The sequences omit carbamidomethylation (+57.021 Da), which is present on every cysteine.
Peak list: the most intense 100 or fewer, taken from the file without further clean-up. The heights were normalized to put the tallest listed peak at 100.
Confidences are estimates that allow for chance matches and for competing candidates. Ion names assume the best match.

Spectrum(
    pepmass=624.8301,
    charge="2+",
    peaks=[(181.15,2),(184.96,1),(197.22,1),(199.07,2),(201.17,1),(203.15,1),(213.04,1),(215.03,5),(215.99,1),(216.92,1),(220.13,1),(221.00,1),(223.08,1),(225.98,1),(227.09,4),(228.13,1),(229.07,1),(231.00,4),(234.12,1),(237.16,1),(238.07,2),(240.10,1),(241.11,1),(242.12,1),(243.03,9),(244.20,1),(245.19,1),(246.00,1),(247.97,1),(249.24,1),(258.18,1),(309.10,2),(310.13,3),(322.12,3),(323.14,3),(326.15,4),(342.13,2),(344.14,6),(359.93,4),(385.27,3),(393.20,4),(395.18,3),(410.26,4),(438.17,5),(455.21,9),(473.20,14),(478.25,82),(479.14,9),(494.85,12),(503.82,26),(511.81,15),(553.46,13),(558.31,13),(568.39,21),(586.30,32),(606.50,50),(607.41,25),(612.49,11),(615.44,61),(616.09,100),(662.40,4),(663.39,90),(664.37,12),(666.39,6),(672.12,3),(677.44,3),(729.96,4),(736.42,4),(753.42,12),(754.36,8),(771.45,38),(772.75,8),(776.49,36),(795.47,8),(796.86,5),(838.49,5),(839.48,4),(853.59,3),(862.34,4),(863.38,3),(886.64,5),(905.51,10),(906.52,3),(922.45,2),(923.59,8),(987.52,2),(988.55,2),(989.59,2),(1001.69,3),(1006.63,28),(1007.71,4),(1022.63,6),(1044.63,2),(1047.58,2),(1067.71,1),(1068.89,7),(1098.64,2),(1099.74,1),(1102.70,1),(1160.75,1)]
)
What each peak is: 181.15 (y1 +R[+6.0201]), 310.13 (y2 +E), 478.25 (y4 +PA), 606.50 (y5 +Q), 663.39 (y6 +G), 776.49 (y7 +L), 905.51 (y8 +E), 1006.63 (y9 +T), 503.82 (y9^2+), 243.03 (b2 +LE), 344.14 (b3 +T), 473.20 (b4 +E), 586.30 (b5 +L), 771.45 (b7 +GQ), 988.55 (y9-H2O), 494.85 (y9-H2O^2+), 326.15 (b3-H2O), 455.21 (b4-H2O), 753.42 (b7-H2O), 922.45 (b9-NH3), 558.31 (a5), 568.39 (y10^2+ or b5-H2O), 616.09 (p-H2O^2+), 479.14 (y4 isotope), 607.41 (y5 isotope), 664.37 (y6 isotope), 906.52 (y8 isotope), 1007.71 (y9 isotope)
Sequence: LETELGQPAER[+6.0201]
Confidence in the match: 0.99
Mods: a heavy SILAC label on R11 | Intensity explained: 70% | Bonds covered: 8 of 10 | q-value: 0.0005 | Organism: Homo sapiens | Order not fixed by the main ion series: L1-E2, P8-A9

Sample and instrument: The specimen is from Homo sapiens. Affinity purification of GFP-tagged H/ACA RNP proteins (NAF1, NHP2, GAR1) from inducible HEK293 cells with SILAC labelling against control cells without the tagged protein. The aim is to map the interactome and the assembly intermediates of box H/ACA RNPs. Sample details: strain: Flp-In T-REx 293; material: cells; time: 3 h induction. Proteins were cut into peptides with trypsin. For these measurements the instrument was LTQ Orbitrap Elite. The fragment scans are low resolution (about ±0.5 m/z).